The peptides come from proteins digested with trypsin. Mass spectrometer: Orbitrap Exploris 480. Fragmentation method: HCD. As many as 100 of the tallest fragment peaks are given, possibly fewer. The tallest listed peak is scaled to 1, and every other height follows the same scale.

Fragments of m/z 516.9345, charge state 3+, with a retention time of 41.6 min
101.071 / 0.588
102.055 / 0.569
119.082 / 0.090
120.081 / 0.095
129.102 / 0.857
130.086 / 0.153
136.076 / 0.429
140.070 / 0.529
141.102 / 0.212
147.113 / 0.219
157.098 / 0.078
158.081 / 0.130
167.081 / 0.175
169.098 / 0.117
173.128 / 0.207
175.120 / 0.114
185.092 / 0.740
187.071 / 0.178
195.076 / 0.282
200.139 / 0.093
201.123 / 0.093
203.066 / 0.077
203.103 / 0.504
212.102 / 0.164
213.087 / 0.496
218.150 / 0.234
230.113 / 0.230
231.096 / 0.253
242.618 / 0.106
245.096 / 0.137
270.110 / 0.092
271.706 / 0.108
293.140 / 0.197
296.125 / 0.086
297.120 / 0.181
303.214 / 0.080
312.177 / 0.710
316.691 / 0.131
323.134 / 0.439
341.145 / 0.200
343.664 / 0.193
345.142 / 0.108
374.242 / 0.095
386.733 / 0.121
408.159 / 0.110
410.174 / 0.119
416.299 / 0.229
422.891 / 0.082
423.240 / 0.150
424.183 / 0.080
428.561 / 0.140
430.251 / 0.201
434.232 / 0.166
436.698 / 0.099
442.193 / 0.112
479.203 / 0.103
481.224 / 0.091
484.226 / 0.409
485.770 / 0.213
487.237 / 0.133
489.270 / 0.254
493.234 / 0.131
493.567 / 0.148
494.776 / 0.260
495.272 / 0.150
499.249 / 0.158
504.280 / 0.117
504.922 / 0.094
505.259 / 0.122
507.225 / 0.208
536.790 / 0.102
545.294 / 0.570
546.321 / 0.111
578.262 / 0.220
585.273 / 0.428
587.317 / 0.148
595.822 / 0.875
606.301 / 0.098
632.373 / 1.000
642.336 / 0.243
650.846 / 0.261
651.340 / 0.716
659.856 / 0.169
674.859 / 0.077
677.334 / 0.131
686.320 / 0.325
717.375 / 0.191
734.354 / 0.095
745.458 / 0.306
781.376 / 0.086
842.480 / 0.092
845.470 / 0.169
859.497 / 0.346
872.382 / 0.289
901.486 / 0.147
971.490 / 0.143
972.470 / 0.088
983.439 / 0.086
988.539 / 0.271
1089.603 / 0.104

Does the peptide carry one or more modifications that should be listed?
None to report.

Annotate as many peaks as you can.
101.071 (immonium Q), 102.055 (a1), 129.102 (y1-H2O), 130.086 (y1-NH3), 147.113 (y1), 200.139 (y3-NH3++), 203.103 (a2), 213.087 (b2-H2O), 231.096 (b2), 303.214 (y2), 316.691 (y5++), 341.145 (b3-H2O), 345.142 (int(TEN)), 416.299 (y3), 430.251 (y7++), 442.193 (b4-H2O), 485.770 (y8-H2O++), 494.776 (y8++), 536.790 (y9-NH3++), 545.294 (y9++), 587.317 (y10-NH3++), 595.822 (y10++), 632.373 (y5), 650.846 (y11-H2O++), 651.340 (y11-NH3++), 659.856 (y11++), 745.458 (y6), 842.480 (y7-NH3), 859.497 (y7), 988.539 (y8), 1089.603 (y9)

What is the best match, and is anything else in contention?
ETQTTENLSELRK [very high, 99%]
Further peaks fit a co-eluting peptide: APM[Oxidation]YVVGETTGDHR (3+, m/z 516.91): 169.098 (b2), 175.120 (y1), 312.177 (y2), 484.226 (y4), 578.262 (b5), 585.273 (y5), 677.334 (b6), 686.320 (y6), 734.354 (b7), 872.382 (y8)